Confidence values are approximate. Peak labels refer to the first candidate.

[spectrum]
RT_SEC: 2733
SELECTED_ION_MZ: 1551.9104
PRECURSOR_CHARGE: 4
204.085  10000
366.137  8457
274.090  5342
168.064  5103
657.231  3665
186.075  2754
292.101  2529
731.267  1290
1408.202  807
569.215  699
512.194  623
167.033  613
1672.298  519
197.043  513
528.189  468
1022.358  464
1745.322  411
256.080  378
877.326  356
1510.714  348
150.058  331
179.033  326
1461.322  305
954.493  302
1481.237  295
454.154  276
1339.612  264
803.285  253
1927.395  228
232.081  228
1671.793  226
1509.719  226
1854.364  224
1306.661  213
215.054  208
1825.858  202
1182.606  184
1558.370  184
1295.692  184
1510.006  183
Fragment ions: nothing assigned
Call: none found
Neutral mass: 6203.612 Da

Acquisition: The protease used was trypsin. Frag. method: HCD.